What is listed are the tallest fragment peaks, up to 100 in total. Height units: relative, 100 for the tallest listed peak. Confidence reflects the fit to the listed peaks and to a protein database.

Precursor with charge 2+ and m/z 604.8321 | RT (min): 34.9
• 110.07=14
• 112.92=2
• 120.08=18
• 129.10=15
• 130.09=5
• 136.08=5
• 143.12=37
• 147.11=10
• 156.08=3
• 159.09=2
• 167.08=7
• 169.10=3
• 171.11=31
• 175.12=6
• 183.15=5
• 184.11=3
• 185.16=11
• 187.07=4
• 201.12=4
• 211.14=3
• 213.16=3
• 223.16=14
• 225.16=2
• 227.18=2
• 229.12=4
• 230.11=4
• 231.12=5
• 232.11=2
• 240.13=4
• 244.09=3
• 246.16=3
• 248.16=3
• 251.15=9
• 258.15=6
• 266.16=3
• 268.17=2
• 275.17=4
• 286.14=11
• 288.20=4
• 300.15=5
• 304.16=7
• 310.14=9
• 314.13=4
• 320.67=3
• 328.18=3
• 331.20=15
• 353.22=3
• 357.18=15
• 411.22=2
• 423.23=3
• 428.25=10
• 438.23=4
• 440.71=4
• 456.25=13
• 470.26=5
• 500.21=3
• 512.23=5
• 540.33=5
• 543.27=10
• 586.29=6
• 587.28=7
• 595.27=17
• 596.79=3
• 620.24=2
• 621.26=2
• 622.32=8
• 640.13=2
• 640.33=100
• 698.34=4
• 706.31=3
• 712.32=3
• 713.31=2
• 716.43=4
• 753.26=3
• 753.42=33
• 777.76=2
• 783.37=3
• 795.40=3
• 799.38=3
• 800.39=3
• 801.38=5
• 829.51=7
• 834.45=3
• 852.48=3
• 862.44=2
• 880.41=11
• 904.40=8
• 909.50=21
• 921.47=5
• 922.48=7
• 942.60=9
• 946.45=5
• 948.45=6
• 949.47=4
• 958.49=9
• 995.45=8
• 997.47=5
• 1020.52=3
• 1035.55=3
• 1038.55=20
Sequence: AVEGVLPPDPSK
Chance of being right: 0.99
Runners-up: nothing close
Mods: none
Chemical formula: C54H89N13O18
Precursor mass error: +4.0 ppm
Intensity explained: 54%
Bonds covered: 8 of 11
Protein match: Filamin-C (Flnc, Q8VHX6)
Residues: 1054-1065
Observed mass: 1207.650 Da
Specificity: one end was not made by the enzyme
Matched peaks: 147.11 -> y1 | 331.20 -> y3 | 543.27 -> y5 | 640.33 -> y6 | 320.67 -> y6 2+ | 753.42 -> y7 | 852.48 -> y8 | 909.50 -> y9 | 1038.55 -> y10 | 171.11 -> b2 | 300.15 -> b3 | 357.18 -> b4 | 456.25 -> b5 | 129.10 -> y1-H2O | 130.09 -> y1-NH3 | 622.32 -> y6-H2O | 438.23 -> b5-H2O | 143.12 -> a2 | 428.25 -> a5 | 183.15 -> internal LP-CO | 185.16 -> internal VL-CO | 187.07 -> internal EG | 201.12 -> internal VE-CO | 211.14 -> internal LP | 213.16 -> internal VL | 229.12 -> internal VE | 286.14 -> internal VEG | 310.14 -> internal PPD

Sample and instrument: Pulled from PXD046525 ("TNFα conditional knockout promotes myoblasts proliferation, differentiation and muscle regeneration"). Sample from Mus musculus. Sample conditions: material: primary myoblasts; genotype: floxed control (Tnf flox); time: 2 days differentiation; extract: cytoplasmic protein fraction. Enzymatic digestion was performed using trypsin. Recorded with HCD fragmentation (instrument: Orbitrap Exploris 480).